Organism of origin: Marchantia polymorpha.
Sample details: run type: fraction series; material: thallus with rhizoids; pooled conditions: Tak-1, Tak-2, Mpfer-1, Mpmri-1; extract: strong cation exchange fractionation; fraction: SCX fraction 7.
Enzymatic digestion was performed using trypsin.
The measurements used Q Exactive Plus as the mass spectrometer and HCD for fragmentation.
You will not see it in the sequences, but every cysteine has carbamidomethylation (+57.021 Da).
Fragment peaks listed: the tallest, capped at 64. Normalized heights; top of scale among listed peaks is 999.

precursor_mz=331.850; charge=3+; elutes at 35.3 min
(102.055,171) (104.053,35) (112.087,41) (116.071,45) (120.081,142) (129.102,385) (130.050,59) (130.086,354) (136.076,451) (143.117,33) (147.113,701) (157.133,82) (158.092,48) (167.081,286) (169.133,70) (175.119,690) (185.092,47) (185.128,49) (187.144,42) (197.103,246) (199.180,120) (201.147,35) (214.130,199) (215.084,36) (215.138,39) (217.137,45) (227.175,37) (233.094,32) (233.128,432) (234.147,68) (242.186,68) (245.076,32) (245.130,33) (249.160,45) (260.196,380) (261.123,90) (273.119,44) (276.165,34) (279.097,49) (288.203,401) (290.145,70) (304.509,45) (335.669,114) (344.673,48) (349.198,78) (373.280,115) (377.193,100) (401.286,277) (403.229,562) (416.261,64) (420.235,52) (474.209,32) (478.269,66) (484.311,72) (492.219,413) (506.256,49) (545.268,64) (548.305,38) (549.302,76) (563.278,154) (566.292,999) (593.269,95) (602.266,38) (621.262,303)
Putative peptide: GRYDEIIK
Confidence: 99%
PTMs: none | Calculated monoisotopic mass: 992.5291 Da | Bonds covered: 6 of 7 | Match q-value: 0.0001 | Protein match: Elongation factor 1-alpha (AXG93_4620s1140, A0A176VWX1) | Location: 165-172 | Protein's organism: Marchantia polymorpha | Observed mass: 992.528 Da
Ions assigned: 147.113: y1, 136.076: Y immonium, 492.219: b4, 129.102: y1-H2O, 260.196: y2, 130.086: y1-NH3, 621.262: b5, 197.103: b2-NH3, 214.130: b2, 102.055: E immonium, 373.280: y3, 377.193: b3, 593.269: a5, 349.198: a3, 484.311: y4-H2O, 242.186: y2-H2O, 187.144: y3²⁺, 112.087: R-NH3 immonium, 474.209: b4-H2O